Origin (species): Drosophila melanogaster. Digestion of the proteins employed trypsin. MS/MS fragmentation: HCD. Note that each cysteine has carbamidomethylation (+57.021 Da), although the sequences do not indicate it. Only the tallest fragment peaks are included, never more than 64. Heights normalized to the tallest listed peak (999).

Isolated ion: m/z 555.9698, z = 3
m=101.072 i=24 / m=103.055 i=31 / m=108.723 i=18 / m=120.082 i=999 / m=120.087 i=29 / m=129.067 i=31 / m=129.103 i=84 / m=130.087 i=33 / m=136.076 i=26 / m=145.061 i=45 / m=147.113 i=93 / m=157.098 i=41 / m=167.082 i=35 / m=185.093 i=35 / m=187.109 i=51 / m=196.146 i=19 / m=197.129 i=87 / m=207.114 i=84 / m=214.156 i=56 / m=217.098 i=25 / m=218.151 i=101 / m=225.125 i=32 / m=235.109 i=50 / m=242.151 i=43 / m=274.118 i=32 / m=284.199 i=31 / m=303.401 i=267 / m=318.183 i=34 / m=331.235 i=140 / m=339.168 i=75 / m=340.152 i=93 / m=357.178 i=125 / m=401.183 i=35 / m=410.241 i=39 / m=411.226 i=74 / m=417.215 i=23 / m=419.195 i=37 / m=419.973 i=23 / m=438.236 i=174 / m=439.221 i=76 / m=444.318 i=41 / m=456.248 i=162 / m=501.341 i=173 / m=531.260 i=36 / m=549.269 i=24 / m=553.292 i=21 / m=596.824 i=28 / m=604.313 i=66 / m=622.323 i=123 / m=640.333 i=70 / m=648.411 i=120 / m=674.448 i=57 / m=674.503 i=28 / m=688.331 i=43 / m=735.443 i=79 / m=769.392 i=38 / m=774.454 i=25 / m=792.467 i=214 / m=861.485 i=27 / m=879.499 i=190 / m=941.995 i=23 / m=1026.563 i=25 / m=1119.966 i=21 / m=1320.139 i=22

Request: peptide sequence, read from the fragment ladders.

Precursor: m/z 555.9698; charge: 3+; neutral mass: 1664.888 Da.

The y ladder begins at 19.018 (water plus a proton) and is read from the C-terminus:
y1 147.113: +128.095 = K
y2 218.151: +71.038 = A
y3 331.235: +113.084 = L/I
y4 444.318: +113.083 = L/I
y5 501.341: +57.023 = G
y6 648.411: +147.070 = F
y7 735.443: +87.032 = S
y8 792.467: +57.024 = G
y9 879.499: +87.032 = S
y10 1026.563: +147.064 = F
MH+ - last y ion: 639.33 = unidentified residues

b series read N-terminus first; origin at a proton (1.007):
b2 242.151: +241.144 = perhaps L/I + Q (order unknown)
b3 357.178: +115.027 = D
b4 456.248: +99.070 = V
b6 640.333: +184.085 = perhaps P + S (order unknown)

So far the sequence reads [gap 241.144]DV[gap 184.085]FSGSFGLLAK, with masses in place of the unread parts. L is written for L/I.

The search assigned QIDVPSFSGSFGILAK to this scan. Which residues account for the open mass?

241.144 = QI (calculated 241.143)
184.085 = PS (calculated 184.085)
Calculated mass 1664.877 Da; observed 1664.888 Da.

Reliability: high, 99%
Fragment ions:
101.07  a1
120.08  imm. F
129.10  y1-H2O
130.09  y1-NH3
145.06  int. SG
147.11  y1
157.10  int. PS-CO
167.08  int. PS-H2O
185.09  int. PS
197.13  int. VP
207.11  int. SF-CO
214.16  a2
217.10  int. SF-H2O
218.15  y2
225.13  b2-NH3
235.11  int. SF
242.15  b2
284.20  int. GIL
318.18  int. FGI
331.24  y3
339.17  b3-H2O
340.15  b3-NH3
357.18  b3
419.20  int. PSFS
438.24  b4-H2O
439.22  b4-NH3
444.32  y4
456.25  b4
501.34  y5
596.82  y12-H2O(2+)
622.32  b6-H2O
640.33  b6
648.41  y6
735.44  y7
769.39  b7-H2O
774.45  y8-H2O
792.47  y8
861.49  y9-H2O
879.50  y9
1026.56  y10